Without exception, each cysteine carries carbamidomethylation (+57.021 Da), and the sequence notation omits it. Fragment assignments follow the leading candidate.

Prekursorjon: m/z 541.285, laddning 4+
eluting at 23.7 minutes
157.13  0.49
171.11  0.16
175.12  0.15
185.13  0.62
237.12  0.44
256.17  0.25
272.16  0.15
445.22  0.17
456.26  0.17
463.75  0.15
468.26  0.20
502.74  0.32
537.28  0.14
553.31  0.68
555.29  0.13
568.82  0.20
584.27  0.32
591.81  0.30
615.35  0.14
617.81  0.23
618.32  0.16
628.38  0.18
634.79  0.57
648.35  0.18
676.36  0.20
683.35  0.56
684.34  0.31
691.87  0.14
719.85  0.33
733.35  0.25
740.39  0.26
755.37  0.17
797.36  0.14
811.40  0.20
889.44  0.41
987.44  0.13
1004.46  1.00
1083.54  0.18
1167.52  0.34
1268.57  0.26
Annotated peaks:
553.31,y5
683.35,b6
591.81,y11++
740.39,y14++
468.26,b4
811.40,y7
676.36,b13++
648.35,y12++
1083.54,y10
456.26,y4
175.12,y1
691.87,y13++
537.28,b15+++
555.29,b5
First choice: DRPVSQPSLVGSKEEPPPSR
Conf.: 99%
Elemental formula: C92H152N28O32; Monoisotopic mass: 2161.1127 Da; Intensity explained: 31%; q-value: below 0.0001; Protein match: Serine/threonine-protein kinase WNK1 (Wnk1, P83741); Position in protein: 161-180; Species: Mus musculus; Measured neutral mass: 2161.111 Da

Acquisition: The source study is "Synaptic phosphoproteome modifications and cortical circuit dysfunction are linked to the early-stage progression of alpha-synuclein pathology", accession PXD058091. This one is from Mus musculus. Digested with trypsin. For these measurements the instrument was Orbitrap Fusion Lumos and fragmentation was done by HCD.